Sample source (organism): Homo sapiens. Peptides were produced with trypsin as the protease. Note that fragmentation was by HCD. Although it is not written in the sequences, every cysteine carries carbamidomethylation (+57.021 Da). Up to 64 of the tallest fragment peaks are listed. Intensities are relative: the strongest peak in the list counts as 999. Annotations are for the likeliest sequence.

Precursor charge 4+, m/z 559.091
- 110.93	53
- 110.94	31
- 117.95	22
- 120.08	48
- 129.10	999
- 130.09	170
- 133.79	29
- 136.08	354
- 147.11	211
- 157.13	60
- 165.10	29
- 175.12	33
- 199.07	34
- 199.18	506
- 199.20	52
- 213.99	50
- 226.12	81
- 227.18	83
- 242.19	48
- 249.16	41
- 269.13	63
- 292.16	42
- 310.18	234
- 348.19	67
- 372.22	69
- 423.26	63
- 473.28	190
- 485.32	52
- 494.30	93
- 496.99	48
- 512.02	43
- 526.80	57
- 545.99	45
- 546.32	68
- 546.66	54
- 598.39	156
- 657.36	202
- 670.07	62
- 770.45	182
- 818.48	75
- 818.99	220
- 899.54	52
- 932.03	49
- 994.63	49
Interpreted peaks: 147.11 is y1, 310.18 is y2, 423.26 is y3, 494.30 is y4, 657.36 is y5, 770.45 is y6, 818.48 is y14^2, 545.99 is y14^3, 227.18 is b2, 242.19 is b4^2, 598.39 is b5, 129.10 is y1-H2O, 130.09 is y1-NH3, 292.16 is y2-H2O, 199.18 is a2, 269.13 is int(PGN), 348.19 is int(LYA), 372.22 is int(KKD), 136.08 is imm Y
ID: LLKKDPGNEVKLKLYALYK (prob. 99%)
Chemical formula: C106H177N25O27 | Theoretical neutral mass: 2232.3246 Da | Matched intensity: 71% | Measured neutral mass: 2232.335 Da | Residues whose order the peaks leave open: P6-K13